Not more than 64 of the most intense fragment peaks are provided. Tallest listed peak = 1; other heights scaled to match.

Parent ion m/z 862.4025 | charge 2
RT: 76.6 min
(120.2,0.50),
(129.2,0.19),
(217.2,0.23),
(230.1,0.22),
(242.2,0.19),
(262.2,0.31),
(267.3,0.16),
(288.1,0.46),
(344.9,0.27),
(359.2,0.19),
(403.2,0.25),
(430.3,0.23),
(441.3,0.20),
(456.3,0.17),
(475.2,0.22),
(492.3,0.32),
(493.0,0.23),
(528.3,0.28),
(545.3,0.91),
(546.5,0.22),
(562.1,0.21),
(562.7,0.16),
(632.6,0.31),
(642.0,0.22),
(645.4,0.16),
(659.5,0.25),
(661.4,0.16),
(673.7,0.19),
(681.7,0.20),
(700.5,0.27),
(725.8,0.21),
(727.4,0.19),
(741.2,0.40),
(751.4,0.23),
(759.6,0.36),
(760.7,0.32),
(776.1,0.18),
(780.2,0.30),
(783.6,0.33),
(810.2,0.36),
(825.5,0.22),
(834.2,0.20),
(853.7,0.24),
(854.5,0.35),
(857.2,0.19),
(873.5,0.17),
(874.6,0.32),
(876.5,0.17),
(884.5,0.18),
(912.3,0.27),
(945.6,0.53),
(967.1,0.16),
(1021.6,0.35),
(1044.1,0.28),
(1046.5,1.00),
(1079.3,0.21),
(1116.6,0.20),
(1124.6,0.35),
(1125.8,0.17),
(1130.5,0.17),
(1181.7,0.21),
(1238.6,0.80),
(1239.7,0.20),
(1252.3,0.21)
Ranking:
- FNDDWTADTLGAEIR: 99%
Formula: C75H110N20O27 | Calculated monoisotopic mass: 1722.7849 Da | Precursor error: +3.2 ppm | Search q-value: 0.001 | Protein: Succinyl-diaminopimelate desuccinylase (dapE, A9W376) | Species: Methylorubrum extorquens | Residues whose order the peaks leave open: F1-N2, T9-L10, G11-E13, I14-R15
Interpreted peaks:
ion	m/z
y2	288.1
y5	545.3
y7	759.6
y8	874.6
y9	945.6
y10	1046.5
b2	262.2
b4	492.3
y5-NH3	528.3
b3-H2O	359.2
b4-NH3	475.2
b5-NH3	661.4
a6	751.4
precursor-H2O(2+)	853.7

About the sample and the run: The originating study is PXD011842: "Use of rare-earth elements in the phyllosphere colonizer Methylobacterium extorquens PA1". Sample species: Methylorubrum extorquens PA1. Conditions of this sample: strain: PA1; material: bacterial cells. The digesting enzyme was trypsin. MS/MS on Orbitrap Fusion, fragmentation by HCD. The fragment scans are low resolution (about ±0.5 m/z).